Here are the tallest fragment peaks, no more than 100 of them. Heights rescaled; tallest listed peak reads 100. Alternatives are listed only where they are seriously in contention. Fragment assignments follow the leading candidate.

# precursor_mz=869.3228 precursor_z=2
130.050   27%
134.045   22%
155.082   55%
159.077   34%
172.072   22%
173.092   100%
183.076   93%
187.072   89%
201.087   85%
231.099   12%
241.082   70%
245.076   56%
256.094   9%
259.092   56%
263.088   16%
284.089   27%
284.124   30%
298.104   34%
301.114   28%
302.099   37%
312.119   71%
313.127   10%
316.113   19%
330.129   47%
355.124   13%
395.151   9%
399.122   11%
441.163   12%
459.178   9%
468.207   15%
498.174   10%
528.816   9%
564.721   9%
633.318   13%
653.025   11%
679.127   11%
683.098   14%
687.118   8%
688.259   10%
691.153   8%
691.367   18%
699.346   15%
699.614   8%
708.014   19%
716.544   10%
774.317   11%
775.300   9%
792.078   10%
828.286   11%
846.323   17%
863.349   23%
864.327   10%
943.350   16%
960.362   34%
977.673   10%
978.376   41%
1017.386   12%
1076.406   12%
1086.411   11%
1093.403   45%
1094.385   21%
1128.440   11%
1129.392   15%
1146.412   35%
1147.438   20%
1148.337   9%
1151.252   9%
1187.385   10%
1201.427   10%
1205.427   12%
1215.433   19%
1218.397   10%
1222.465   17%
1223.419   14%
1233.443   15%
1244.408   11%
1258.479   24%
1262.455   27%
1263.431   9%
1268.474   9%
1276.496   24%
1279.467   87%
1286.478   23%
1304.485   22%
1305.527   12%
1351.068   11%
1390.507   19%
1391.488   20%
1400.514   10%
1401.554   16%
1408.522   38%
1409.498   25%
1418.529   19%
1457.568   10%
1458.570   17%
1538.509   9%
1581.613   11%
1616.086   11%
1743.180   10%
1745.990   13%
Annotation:
ion	m/z
y1 +D	134.045
y2 +E	263.088
y8	863.349
y9 +D	978.376
y10 +D	1093.403
y12 +GE	1279.467
y13 +E	1408.522
b2 +EA	201.087
b3 +E	330.129
b4 +E	459.178
b10	1146.412
b11 +S	1233.443
b12 +A	1304.485
b13 +N	1418.529
y2-H2O	245.076
y3-H2O	302.099
y8-NH3	846.323
y9-H2O	960.362
y11-NH3	1205.427
y12-NH3	1262.455
y13-H2O	1390.507
y13-NH3	1391.488
b2-H2O	183.076
b3-H2O	312.119
b4-H2O	441.163
b10-NH3	1129.392
b11-H2O	1215.433
b12-H2O	1286.478
b13-H2O	1400.514
a2	173.092
a12	1276.496
int SA	159.077
int NG	172.072
int EG	187.072
int EE-CO	231.099
int EE-H2O	241.082
int EE	259.092
int EEG-H2O	298.104
int NGE	301.114
int EEG	316.113
Shortlist:
* EAEEGEDDRDSANGED, 0.99
Modifications: none
Share of listed intensity explained: 64%
Cleavages seen: 12 of 15
From protein: Heterogeneous nuclear ribonucleoproteins C1/C2 (HNRNPC, P07910)
Residues: 289-304
Protein's organism: Homo sapiens
Measured neutral mass: 1736.631 Da

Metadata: Organism: Homo sapiens. The sample: strain: Kit225; material: T-cells; silac mix: unstimulated (light), IL-2 5 min (medium), IL-15 5 min (heavy); method: triple SILAC, Q Exactive; extract: phosphotyrosine immunoprecipitation, TiO2 phosphopeptide enrichment. Tandem mass spectra were obtained by HCD.